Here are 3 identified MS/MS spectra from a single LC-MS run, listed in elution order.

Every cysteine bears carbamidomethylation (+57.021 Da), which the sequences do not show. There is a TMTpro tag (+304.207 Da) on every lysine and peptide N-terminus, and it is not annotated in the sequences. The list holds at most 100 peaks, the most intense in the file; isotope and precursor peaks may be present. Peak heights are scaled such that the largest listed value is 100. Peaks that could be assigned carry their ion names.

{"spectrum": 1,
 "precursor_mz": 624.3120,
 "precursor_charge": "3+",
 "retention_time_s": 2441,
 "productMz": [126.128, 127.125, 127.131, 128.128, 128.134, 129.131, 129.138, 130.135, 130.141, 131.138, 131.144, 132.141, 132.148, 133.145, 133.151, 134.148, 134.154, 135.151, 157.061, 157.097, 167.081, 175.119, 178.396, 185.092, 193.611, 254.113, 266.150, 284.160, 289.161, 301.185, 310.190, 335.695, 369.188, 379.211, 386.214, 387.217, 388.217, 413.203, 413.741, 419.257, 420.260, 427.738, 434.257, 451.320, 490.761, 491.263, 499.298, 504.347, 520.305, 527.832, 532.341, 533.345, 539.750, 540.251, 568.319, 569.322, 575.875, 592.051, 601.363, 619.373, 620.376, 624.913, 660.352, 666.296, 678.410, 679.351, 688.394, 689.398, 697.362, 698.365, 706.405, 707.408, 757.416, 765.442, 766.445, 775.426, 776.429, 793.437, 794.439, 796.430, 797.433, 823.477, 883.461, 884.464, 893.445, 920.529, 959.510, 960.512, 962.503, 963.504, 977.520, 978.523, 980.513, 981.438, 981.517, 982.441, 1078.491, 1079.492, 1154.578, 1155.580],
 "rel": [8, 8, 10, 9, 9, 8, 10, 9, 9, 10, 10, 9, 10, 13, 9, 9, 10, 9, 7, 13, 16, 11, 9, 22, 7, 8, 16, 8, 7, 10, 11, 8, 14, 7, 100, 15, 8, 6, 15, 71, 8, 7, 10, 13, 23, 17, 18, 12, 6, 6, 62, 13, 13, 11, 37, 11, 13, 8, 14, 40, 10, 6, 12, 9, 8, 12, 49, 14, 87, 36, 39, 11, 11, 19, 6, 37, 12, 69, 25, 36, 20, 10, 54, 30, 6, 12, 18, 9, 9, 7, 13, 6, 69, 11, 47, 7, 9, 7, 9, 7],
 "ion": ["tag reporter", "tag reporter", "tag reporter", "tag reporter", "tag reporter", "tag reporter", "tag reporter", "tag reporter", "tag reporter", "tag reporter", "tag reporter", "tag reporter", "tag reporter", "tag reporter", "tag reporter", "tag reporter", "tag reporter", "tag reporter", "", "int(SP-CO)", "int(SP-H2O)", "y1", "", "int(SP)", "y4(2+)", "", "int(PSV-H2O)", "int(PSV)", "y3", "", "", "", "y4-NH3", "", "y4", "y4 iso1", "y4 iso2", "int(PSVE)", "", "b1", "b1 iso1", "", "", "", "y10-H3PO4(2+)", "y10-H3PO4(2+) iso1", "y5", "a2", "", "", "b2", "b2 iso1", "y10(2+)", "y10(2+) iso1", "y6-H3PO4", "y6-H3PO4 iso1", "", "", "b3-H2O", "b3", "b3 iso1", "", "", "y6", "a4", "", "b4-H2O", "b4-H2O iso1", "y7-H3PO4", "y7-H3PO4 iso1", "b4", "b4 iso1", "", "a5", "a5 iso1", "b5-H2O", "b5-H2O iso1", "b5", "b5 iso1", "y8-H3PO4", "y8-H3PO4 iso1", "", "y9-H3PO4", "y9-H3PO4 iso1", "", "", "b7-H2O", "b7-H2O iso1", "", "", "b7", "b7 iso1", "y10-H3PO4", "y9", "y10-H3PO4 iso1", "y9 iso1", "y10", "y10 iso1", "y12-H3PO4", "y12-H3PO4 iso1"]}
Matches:
#1 NISSSPSVES[Phospho]LPGGR: very high, 99%
Elemental formula: C69[13C]7H129N20[15N]2O30P

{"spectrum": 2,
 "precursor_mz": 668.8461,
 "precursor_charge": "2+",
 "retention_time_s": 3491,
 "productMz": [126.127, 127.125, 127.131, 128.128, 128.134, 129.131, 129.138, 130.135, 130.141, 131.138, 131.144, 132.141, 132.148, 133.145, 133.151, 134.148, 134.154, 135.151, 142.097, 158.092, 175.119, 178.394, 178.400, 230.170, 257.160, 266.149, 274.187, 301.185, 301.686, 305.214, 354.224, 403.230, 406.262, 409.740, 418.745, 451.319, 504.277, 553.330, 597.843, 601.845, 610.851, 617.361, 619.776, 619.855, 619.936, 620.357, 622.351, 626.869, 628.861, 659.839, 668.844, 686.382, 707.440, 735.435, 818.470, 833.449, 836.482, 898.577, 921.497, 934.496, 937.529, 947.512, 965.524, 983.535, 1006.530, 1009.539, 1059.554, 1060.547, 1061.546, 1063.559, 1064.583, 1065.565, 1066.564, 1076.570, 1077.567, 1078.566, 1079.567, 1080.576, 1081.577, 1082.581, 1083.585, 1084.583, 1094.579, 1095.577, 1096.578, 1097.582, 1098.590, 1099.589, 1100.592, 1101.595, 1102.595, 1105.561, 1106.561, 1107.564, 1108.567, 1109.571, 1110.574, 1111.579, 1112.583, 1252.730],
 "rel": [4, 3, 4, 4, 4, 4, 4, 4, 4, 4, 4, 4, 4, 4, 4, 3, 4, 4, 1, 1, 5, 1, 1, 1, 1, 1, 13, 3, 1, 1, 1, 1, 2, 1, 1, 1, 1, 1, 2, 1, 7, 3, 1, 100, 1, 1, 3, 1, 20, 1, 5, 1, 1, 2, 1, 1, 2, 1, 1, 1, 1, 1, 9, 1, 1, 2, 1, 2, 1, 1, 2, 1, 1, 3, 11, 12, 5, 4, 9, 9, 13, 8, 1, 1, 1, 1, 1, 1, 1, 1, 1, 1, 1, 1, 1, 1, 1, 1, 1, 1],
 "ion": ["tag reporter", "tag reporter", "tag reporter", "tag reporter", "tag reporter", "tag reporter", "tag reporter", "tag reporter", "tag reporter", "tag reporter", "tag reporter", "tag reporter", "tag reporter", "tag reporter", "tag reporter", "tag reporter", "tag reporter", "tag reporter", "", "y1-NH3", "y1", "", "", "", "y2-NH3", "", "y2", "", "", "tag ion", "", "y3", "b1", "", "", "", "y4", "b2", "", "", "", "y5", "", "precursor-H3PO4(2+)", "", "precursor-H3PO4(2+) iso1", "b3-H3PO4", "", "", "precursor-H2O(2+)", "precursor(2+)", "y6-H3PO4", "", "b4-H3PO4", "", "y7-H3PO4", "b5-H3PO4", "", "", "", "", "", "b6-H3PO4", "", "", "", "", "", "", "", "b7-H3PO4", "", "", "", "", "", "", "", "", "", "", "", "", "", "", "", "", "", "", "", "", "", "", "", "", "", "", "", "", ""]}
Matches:
#1 TFS[Phospho]LTEVR: very high, 98%
Elemental formula: C50[13C]7H95N12[15N]2O20P

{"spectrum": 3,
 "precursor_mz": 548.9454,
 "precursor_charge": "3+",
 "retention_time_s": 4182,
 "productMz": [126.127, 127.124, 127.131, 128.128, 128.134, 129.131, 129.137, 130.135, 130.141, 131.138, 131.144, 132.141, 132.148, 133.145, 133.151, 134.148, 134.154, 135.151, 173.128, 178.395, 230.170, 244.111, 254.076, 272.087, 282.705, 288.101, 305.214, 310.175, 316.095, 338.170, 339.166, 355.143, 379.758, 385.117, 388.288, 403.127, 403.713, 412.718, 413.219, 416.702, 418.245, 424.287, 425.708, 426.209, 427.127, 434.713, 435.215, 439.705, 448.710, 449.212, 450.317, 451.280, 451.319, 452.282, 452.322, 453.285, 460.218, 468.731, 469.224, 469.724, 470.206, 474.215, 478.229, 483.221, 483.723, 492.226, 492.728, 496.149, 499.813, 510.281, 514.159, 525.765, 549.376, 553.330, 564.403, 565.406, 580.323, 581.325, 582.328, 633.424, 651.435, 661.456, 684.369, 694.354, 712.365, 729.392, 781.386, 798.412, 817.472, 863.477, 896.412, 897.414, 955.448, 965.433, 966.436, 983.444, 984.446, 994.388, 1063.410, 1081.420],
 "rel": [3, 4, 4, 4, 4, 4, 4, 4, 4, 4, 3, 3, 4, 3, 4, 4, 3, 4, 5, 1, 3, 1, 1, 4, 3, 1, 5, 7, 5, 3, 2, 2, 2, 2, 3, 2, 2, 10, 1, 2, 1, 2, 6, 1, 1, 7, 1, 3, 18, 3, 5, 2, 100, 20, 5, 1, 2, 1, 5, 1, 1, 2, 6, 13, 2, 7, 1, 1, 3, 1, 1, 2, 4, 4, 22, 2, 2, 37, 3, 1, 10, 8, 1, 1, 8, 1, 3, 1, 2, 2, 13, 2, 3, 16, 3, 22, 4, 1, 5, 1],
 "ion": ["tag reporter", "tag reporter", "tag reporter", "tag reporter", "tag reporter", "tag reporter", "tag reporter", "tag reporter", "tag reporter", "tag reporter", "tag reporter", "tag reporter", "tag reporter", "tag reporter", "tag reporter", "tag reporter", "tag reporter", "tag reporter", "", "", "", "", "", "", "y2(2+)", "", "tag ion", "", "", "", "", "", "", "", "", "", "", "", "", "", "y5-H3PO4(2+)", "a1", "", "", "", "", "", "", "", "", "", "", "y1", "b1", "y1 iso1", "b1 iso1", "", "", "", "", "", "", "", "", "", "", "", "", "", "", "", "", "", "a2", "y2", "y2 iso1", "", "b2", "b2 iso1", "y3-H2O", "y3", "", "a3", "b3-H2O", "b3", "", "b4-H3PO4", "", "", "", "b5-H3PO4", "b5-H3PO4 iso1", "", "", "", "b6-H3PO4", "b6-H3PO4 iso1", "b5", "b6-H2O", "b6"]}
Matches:
#1 FEMS[Phospho]DSLK: very high, 99%
Elemental formula: C57[13C]14H116N11[15N]4O24PS

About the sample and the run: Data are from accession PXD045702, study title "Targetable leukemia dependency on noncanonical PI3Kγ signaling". Organism(s): Homo sapiens. Conditions of this sample: extract: phosphopeptide enrichment (Fe-NTA). Digestion enzyme: trypsin. Setup: Orbitrap Fusion Lumos, HCD.